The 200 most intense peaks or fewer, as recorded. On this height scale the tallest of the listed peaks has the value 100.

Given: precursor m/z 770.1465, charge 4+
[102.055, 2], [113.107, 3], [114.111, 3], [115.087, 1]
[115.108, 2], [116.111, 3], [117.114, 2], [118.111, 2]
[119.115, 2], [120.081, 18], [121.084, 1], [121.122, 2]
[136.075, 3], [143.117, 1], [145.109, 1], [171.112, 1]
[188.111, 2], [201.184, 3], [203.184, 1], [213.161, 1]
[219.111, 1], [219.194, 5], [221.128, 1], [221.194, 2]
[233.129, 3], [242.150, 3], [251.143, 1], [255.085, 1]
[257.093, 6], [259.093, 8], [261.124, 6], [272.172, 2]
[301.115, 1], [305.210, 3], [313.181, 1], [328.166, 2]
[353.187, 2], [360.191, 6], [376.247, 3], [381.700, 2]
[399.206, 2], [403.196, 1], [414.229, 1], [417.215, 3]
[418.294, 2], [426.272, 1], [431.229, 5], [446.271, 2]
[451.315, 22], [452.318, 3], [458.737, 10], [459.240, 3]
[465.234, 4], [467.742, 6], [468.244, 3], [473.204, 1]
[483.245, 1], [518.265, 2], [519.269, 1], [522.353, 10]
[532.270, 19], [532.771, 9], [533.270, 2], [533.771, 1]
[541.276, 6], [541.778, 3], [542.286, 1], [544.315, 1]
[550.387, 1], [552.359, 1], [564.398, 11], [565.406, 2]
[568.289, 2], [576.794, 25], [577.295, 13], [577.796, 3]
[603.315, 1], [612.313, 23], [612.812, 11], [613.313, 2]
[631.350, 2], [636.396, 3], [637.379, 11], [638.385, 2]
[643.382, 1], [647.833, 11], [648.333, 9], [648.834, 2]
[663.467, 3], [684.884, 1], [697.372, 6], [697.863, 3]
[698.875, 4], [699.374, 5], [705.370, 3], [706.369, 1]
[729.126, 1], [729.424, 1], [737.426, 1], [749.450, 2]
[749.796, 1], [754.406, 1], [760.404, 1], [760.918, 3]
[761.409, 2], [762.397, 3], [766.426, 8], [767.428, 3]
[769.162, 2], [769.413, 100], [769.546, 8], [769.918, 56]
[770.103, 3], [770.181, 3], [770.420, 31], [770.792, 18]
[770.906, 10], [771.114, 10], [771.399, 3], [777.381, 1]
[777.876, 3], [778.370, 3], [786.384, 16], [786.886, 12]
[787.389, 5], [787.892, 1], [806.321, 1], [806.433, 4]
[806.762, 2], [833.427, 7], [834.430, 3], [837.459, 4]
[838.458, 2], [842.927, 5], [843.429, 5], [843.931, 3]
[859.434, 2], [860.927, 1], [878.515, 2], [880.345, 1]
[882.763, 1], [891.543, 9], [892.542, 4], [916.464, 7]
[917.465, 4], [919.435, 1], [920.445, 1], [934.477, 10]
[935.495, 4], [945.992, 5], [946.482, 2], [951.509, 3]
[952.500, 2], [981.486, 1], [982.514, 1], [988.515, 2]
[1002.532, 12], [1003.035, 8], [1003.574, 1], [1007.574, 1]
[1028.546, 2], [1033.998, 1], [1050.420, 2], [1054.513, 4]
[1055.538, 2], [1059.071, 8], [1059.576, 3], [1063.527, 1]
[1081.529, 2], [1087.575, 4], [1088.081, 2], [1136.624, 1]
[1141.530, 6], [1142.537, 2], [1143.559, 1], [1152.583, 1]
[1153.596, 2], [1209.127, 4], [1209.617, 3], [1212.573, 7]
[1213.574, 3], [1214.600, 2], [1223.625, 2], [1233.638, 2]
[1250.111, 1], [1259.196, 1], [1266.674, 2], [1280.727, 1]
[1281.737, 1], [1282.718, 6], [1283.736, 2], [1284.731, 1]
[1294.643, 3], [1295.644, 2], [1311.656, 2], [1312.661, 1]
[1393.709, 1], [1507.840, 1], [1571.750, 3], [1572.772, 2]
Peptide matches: {"(itraq8)-AEAEGATFAAAVLPYVASCNAEDAK(itraq8)": "high"}
PTMs: an iTRAQ 8-plex tag on the N-terminus and an iTRAQ 8-plex tag on K25; Chemical formula: C121[13C]14H213N33[15N]2O44S; Bond coverage: 21 of 24; Organism: Phaeodactylum tricornutum
Peak annotations: 451.315 [y1] | 522.353 [y2] | 637.379 [y3] | 766.426 [y4] | 837.459 [y5] | 951.509 [y6] | 1054.513 [y7] | 1141.530 [y8] | 1212.573 [y9] | 1311.656 [y10] | 1571.750 [y12] | 786.384 [y12²⁺] | 842.927 [y13²⁺] | 376.247 [b1] | 705.370 [b4] | 762.397 [b5] | 833.427 [b6] | 934.477 [b7] | 1081.529 [b8] | 1152.583 [b9] | 1223.625 [b10] | 1294.643 [b11] | 1393.709 [b12] | 467.742 [y6-NH3²⁺] | 777.381 [y12-H2O²⁺] | 777.876 [y12-NH3²⁺] | 916.464 [b7-H2O] | 1063.527 [b8-H2O] | 242.150 [AAV internal] | 360.191 [PYV internal] | 431.229 [PYVA internal] | 102.055 [imm E] | 136.075 [imm Y] | 305.210 [cleaved tag] | 113.107 [reporter] | 114.111 [reporter] | 115.108 [reporter] | 116.111 [reporter] | 117.114 [reporter] | 118.111 [reporter] | 119.115 [reporter] | 121.122 [reporter] | 452.318 [y1+i] | 468.244 [y6-NH3²⁺+i] | 638.385 [y3+i] | 706.369 [b4+i] | 767.428 [y4+i] | 786.886 [y12²⁺+i] | 787.389 [y12²⁺+2i] | 787.892 [y12²⁺+3i] | 834.430 [b6+i] | 838.458 [y5+i] | 843.429 [y13²⁺+i] | 843.931 [y13²⁺+2i] | 917.465 [b7-H2O+i] | 1142.537 [y8+i] | 1153.596 [b9+i] | 1213.574 [y9+i] | 1295.644 [b11+i] | 1312.661 [y10+i]

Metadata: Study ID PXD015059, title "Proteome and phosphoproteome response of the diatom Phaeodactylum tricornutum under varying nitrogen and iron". Organism: Phaeodactylum tricornutum. Conditions of this sample: material: cells. The protein sample was treated with trypsin for digestion. Instrument of acquisition: LTQ Orbitrap Velos.